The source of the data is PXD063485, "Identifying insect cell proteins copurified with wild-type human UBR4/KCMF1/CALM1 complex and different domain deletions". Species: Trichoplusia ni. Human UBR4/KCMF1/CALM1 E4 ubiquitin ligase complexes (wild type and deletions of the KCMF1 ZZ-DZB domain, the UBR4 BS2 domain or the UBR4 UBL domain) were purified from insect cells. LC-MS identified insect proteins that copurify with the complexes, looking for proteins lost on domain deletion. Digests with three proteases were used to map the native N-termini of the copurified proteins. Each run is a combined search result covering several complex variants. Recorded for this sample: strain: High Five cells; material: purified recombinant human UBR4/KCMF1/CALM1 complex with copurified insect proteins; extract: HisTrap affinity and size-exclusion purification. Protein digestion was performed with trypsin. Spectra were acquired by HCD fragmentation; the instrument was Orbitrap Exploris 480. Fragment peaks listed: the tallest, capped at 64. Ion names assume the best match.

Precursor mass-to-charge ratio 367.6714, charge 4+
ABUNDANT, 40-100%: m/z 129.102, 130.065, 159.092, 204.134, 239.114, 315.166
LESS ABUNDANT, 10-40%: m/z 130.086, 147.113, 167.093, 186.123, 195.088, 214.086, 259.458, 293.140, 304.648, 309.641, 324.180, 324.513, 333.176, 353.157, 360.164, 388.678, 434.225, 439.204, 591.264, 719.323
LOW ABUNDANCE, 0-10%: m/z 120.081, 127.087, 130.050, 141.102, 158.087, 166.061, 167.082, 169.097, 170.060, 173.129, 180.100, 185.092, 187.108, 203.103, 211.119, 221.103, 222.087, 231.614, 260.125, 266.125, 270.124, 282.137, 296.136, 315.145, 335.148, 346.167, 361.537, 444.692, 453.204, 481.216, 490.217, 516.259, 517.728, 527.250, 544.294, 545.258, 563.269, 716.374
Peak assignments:
147.113,y1
204.134,y2
333.176,y3
167.093,y3^2+
434.225,y4
563.269,y5
282.137,y5^2+
439.204,y7^2+
239.114,b2
353.157,b3
591.264,b5
296.136,b5^2+
719.323,b6
360.164,b6^2+
453.204,b7^2+
517.728,b8^2+
129.102,y1-H2O
130.086,y1-NH3
186.123,y2-H2O
187.108,y2-NH3
315.166,y3-H2O
158.087,y3-H2O^2+
545.258,y5-H2O
221.103,b2-H2O
335.148,b3-H2O
444.692,b7-NH3^2+
211.119,a2
266.125,int(HQ)
315.145,int(QW)
481.216,int(NTHQ)
490.217,int(HNTH)
159.092,imm. W
Candidates, best first:
- THNTHQWETEGK (high, 99%)
Elemental formula: C62H90N20O22
Theoretical neutral mass: 1466.6539 Da
Mass error: +1.8 ppm
Share of listed intensity explained: 61%
Cleavages seen: 9 of 11
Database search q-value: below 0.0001
From protein: Ankyrin repeat domain-containing protein 17 isoform X1 (LOC113496677, A0A7E5VUF2)
Taxon: Trichoplusia ni
Observed mass: 1466.656 Da
Order not fixed by the main ion series: T1-H2, T4-H5